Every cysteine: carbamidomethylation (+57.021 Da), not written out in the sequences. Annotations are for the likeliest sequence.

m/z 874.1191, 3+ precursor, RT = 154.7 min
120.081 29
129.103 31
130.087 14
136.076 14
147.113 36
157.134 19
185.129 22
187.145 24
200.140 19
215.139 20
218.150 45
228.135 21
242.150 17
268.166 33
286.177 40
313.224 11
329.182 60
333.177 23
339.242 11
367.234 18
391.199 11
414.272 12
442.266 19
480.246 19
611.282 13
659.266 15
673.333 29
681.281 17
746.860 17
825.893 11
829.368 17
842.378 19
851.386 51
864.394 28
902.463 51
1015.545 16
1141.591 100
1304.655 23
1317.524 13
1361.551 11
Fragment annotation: y8 at 902.463, F immonium at 120.081, b12^2 at 673.333, b13^2 at 746.860, y9 at 1015.545
What it could be:
  HSLHVSLQQAEDFILPDTTEALR (confidence 60%)
Measured neutral mass: 2619.335 Da
Probably co-isolated: TINLYPLTNYTFGTK (2+), giving y1 at 147.113, b2 at 215.139, b3 at 329.182, b4 at 442.266, y10 at 1141.591, y11 at 1304.655

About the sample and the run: organism=Homo sapiens. Sample conditions: material: brain tissue; clinical group: idiopathic Parkinson's disease. Protein cleavage by trypsin. For these measurements the instrument was Q Exactive HF and fragmentation was done by HCD.